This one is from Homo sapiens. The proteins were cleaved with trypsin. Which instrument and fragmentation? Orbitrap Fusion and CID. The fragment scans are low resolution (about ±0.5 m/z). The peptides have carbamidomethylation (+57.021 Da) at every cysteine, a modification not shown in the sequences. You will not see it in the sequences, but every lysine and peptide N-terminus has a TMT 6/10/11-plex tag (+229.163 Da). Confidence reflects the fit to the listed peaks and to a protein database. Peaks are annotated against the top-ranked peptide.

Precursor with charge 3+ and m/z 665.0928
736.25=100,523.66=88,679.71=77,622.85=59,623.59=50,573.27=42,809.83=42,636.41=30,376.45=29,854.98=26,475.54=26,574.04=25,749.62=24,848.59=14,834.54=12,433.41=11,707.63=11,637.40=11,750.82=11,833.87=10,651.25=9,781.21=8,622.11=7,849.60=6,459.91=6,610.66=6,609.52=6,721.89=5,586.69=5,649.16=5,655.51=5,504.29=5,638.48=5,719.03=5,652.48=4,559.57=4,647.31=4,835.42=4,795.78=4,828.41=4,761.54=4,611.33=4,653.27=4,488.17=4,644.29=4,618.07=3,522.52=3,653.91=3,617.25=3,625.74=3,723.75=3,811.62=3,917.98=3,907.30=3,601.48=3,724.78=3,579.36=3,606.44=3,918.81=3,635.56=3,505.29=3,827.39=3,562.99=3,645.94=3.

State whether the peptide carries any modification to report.
None to report.

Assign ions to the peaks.
mz,ion
736.25,b12^2
523.66,y2 or b8^2
679.71,b11^2
622.85,b10^2
573.27,b9^2
809.83,b13^2
636.41,y3
376.45,y1
749.62,y4
848.59,y5
637.40,y3 13C
849.60,y5 13C
579.36,b3

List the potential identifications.
VLHPLEGAVVIIFK 99%

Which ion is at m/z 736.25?
For m/z 736.25, the assignment is b12^2: the first 12 residues (VLHPLEGAVVII), charge 2+.

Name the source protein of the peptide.
CD166 antigen (ALCAM, Q13740), residues 176 to 189.

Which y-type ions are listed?
y1, y3, y4 and y5.

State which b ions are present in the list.
b3, b9, b10, b11, b12 and b13.